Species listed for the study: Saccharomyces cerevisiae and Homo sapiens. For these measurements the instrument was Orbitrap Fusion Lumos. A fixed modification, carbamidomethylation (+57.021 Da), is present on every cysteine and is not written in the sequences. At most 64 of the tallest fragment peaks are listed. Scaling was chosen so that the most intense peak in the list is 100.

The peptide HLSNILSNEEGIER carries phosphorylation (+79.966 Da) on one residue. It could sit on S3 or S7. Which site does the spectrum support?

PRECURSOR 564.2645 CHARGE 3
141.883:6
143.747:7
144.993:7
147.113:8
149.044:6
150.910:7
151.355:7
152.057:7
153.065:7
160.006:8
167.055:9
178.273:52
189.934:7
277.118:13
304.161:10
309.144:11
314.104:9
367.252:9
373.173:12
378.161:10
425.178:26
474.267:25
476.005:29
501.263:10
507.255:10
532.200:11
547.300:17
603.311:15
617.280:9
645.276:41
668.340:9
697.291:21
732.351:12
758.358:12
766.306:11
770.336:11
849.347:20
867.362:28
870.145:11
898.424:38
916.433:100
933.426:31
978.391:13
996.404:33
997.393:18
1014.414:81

Ion evidence (b5 at 645.276, b6 at 758.358 and y8 at 933.426) fits S3, not S7. The modification is assigned to S3: HLS[Phospho]NILSNEEGIER.

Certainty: confident
Peak identities: y2 = 304.161; y4 = 474.267; b5-H3PO4 = 547.300; y5 = 603.311; a5 = 617.280; b5 = 645.276; y6 = 732.351; b6 = 758.358; y8 = 933.426